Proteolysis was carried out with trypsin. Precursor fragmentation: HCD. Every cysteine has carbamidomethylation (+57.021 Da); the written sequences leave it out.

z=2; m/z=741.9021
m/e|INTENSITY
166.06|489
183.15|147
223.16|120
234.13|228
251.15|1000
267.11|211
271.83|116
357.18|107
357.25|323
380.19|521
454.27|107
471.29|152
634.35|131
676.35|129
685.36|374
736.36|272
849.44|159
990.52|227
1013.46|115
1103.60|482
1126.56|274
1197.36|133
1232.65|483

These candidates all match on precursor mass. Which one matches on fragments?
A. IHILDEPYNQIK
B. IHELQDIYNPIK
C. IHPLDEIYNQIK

It's B: IHELQDIYNPIK. Count the b and y ions that match: 3 for A, 12 for B and 3 for C.

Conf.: 0.99
Interpreted peaks: 223.16 is a2+ | 251.15 is b2+ | 267.11 is int(HE) | 357.18 is int(LQD) | 357.25 is y3+ | 380.19 is b3+ | 454.27 is y4-NH3+ | 471.29 is y4+ | 634.35 is y5+ | 676.35 is y11-H2O++ | 685.36 is y11++ | 736.36 is b6+ | 849.44 is b7+ | 990.52 is y8+ | 1103.60 is y9+ | 1126.56 is b9+ | 1232.65 is y10+